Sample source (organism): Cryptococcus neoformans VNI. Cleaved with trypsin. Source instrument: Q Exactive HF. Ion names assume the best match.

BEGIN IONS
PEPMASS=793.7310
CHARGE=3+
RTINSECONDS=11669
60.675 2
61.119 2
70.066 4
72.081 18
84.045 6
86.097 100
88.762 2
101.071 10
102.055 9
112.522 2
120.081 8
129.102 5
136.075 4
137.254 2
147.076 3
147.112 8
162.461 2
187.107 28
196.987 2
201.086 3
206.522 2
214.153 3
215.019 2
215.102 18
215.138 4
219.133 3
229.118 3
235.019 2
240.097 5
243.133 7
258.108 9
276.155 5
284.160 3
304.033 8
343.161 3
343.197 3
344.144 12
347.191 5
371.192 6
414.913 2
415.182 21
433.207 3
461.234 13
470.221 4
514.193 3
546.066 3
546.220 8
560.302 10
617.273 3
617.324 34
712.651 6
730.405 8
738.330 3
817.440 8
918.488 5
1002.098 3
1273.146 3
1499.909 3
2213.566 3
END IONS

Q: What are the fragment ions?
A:
imm(V): 72.081
imm(E-H2O): 84.045
imm(L/I): 86.097
imm(Q): 101.071
imm(E): 102.055
imm(F): 120.081
y1-H2O: 129.102
y1: 147.112
a2: 187.107
int. EA: 201.086
b2: 215.102
int. LT: 215.138
int. VE: 229.118
int. EQ-H2O: 240.097
int. LE: 243.133
int. EQ: 258.108
y2: 276.155
int. QLT: 343.197
b3: 344.144
y3: 347.191
int. LEQ: 371.192
b4: 415.182
int. GDFL: 433.207
y4: 461.234
b5: 546.220
y5: 560.302
y6: 617.324
y7: 730.405
y8: 817.440
y9: 918.488

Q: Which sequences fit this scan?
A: DVEAMGDFLLEQLTSLGVNAEK
How sure: 0.99
Alternative assignments: n/a

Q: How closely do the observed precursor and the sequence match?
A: theoretical_mz=793.7298; error=+1.5 ppm.

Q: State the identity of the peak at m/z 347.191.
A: m/z 347.191 is y3: the last 3 residues (AEK), charge 1+.